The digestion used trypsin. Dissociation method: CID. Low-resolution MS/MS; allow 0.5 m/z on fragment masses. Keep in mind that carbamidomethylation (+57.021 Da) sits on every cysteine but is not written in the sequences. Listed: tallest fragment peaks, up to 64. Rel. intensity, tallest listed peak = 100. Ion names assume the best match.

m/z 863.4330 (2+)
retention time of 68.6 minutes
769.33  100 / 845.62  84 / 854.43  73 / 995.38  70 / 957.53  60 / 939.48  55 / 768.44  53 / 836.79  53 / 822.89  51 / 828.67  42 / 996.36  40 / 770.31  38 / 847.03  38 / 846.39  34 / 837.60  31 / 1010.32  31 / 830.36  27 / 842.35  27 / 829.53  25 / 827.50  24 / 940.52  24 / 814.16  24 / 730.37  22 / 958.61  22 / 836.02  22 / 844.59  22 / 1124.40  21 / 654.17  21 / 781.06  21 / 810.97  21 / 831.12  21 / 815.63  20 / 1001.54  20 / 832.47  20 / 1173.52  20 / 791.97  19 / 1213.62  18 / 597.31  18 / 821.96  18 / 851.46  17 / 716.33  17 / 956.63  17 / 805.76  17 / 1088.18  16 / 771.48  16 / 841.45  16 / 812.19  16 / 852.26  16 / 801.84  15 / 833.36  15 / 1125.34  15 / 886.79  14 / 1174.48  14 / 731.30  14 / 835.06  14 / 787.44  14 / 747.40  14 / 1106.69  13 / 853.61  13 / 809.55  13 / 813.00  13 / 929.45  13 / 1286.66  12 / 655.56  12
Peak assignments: 597.31: y4, 654.17: y5, 716.33: b6, 769.33: y6, 770.31: y6 isotope, 787.44: b7, 841.45: b8-17, 854.43: p-18^2, 939.48: y8, 957.53: b9, 958.61: b9 isotope, 1010.32: y9, 1173.52: y10, 1174.48: y10 isotope, 1286.66: y11
Best match: QIVVIYAAVN[Deamidated]GFCDR
Estimated confidence: 80%
Alternatives: something else, probability 20%
Observed mass: 1724.851 Da